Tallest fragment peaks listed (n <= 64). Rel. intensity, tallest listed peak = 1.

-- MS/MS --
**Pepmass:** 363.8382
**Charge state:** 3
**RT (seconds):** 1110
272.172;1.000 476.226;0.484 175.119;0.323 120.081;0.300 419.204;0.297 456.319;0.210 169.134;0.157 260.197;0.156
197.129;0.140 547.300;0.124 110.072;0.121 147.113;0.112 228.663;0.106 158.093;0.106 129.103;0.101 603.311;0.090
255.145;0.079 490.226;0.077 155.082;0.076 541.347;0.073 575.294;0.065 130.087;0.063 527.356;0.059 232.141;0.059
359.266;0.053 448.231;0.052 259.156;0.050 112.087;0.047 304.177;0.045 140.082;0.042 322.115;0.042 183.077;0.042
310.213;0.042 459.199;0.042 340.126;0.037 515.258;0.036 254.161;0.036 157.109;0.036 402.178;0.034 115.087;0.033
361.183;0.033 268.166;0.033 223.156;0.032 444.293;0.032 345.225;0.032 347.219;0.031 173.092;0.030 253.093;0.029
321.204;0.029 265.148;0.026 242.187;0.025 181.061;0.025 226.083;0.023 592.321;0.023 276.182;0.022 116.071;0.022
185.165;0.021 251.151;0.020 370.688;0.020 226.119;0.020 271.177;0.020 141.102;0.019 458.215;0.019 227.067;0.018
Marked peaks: 175.119: y1 | 232.141: y2 | 361.183: y3 | 490.226: y4 | 603.311: y5 | 370.688: y6^2+ | 157.109: y1-18 | 158.093: y1-17 | 322.115: internal SDH-18 | 340.126: internal SDH | 110.072: imm H | 112.087: imm R-17 | 120.081: imm F
Putative peptide: FSDHIEEGR 0.99
Mods: none
Formula: C46H68N14O17
Monoisotopic mass: 1088.4887 Da
Precursor mass error: +3.7 ppm
Intensity explained: 23%
Backbone bonds with an ion: 6 of 8
Protein match: Flavin-containing monooxygenase 3 (Fmo3, P97501)
Organism: Mus musculus
Probable second peptide in the scan: RFDGVQDPR (3+), giving 272.172: y2 | 304.177: b2 | 419.204: b3 | 476.226: b4 | 515.258: y4 | 575.294: b5

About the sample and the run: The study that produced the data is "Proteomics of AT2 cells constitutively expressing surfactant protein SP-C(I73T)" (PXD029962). Derived from Mus musculus. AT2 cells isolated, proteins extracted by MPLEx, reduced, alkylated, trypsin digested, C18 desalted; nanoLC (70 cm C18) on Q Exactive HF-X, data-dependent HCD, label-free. The sample: strain: C57BL/6J; material: isolated lung alveolar type 2 cells; genotype: wild type (WT/CreERT). Digestion of the proteins employed trypsin. Dissociation method: HCD.